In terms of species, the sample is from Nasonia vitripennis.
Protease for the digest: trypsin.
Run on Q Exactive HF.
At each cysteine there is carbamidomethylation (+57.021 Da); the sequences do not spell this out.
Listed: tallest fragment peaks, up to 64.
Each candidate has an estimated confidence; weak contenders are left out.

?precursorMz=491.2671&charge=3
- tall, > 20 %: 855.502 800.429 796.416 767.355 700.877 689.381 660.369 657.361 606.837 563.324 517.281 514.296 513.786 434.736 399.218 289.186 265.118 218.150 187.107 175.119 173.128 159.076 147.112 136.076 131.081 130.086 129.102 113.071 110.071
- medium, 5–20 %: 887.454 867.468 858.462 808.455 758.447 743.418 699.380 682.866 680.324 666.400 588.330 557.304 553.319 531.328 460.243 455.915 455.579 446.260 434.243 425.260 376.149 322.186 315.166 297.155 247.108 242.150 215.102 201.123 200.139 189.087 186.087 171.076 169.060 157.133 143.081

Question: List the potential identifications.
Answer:
* ASTSVQIRDPQAAK, probability 99%

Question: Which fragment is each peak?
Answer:
| m/z | ion |
|---|---|
| 129.102 | y1-H2O |
| 130.086 | y1-NH3 |
| 131.081 | a2 |
| 147.112 | y1 |
| 159.076 | b2 |
| 200.139 | y2-H2O |
| 201.123 | y2-NH3 |
| 218.150 | y2 |
| 289.186 | y3 |
| 297.155 | PQA internal |
| 315.166 | y6++ |
| 513.786 | y9++ |
| 514.296 | y5 |
| 563.324 | y10++ |
| 606.837 | y11++ |
| 657.361 | y12++ |
| 700.877 | y13++ |

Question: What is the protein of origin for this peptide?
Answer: non-specific serine/threonine protein kinase (A0A7M7T6N7), residues 8094 to 8107 (shared; other genes: 9).

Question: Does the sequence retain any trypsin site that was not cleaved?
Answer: The number of missed sites is 1: after R8.